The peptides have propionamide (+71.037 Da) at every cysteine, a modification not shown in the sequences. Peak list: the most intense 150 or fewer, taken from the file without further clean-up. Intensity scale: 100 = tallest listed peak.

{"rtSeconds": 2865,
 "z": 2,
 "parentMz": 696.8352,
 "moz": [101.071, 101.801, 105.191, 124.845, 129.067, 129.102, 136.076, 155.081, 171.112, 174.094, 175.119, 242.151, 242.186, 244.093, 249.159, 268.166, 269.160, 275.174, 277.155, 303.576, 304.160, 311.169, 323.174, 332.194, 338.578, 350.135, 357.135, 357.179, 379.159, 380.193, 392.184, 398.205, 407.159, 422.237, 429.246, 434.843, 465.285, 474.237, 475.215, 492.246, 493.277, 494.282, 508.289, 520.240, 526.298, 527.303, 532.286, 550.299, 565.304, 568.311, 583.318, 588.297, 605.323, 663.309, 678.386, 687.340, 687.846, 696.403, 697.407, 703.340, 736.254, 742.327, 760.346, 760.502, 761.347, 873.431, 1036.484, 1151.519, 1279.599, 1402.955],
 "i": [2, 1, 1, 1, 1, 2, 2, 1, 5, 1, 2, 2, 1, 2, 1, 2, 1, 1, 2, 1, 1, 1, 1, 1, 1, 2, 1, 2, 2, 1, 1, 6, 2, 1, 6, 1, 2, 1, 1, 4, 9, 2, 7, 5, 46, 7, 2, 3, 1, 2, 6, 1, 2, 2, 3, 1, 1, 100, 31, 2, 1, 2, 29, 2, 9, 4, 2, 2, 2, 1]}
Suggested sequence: IGADYIPTEEER [confident, 99%]
Mods: none
Molecular formula: C60H93N15O23
Calculated monoisotopic mass: 1391.6569 Da
Backbone bonds with an ion: 8 of 11
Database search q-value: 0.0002
From protein: OCIA domain-containing protein 1 (Ociad1, Q5E948)
Location: 21-32
Residues whose order the peaks leave open: P7-E10
Peak identities:
ion	m/z
y(1) +R	175.119
y(2) +E	304.160
y(6)	760.346
y(7) +I	873.431
y(8) +Y	1036.484
y(9) +D	1151.519
y(11) +GA	1279.599
b(2) +IG	171.112
b(3) +A	242.151
b(4) +D	357.179
b(5) +Y	520.240
y(6)-H2O	742.327
a(5)	492.246
int GAD	244.093
int ADY	350.135
int DYI	392.184
imm. Y	136.076
y(6) 13C	761.347

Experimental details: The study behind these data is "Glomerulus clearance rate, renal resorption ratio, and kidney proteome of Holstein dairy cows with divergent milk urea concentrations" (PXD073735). The sample is from Bos taurus. Sample conditions: strain: German Holstein; material: kidney cortex and medulla; medium: total mixed ration, 15% crude protein. Digestion protease: trypsin. The mass spectrometer was Q Exactive HF.